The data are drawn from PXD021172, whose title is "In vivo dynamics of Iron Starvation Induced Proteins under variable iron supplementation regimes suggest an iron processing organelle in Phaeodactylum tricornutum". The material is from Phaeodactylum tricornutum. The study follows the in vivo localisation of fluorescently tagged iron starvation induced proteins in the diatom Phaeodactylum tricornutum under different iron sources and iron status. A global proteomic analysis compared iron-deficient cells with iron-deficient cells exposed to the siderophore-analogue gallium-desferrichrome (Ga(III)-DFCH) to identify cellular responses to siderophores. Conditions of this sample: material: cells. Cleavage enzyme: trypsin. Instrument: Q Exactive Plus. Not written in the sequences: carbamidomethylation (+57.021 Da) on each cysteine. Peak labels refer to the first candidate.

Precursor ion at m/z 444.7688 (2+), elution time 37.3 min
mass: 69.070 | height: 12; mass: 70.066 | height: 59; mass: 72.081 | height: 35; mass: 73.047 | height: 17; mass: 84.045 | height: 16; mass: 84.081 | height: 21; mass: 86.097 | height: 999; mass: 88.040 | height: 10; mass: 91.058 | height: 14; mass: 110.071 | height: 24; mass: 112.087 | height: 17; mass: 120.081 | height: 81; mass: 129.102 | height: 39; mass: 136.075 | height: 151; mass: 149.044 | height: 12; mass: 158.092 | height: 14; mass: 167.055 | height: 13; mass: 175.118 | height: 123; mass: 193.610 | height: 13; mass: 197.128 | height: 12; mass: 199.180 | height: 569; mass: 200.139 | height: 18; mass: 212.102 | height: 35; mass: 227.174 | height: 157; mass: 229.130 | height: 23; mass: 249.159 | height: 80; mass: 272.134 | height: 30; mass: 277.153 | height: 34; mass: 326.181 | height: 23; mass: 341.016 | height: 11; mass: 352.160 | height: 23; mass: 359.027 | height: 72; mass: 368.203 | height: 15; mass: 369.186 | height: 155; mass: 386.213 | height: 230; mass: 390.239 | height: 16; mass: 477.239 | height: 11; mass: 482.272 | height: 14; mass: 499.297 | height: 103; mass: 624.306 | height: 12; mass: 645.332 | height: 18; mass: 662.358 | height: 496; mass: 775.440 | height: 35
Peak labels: 175.118: y1 +R; 386.213: y3 +PN; 499.297: y4 +L; 662.358: y5 +Y; 775.440: y6 +I; 227.174: b2 +LI; 390.239: b3 +Y; 158.092: y1-NH3; 272.134: y2-NH3; 368.203: y3-H2O; 369.186: y3-NH3; 482.272: y4-NH3; 645.332: y5-NH3; 199.180: a2; 212.102: int PN; 249.159: int IY-CO; 277.153: int IY; 70.066: imm(P); 86.097: imm(L/I); 112.087: imm(R-NH3); 136.075: imm(Y)
Match: LIYLPNR (0.99)
Formula: C42H69N11O10
Theoretical neutral mass: 887.5229 Da
Intensity explained: 87%
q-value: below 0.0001
Protein's organism: Phaeodactylum tricornutum
Residues the ladder does not order: P5-N6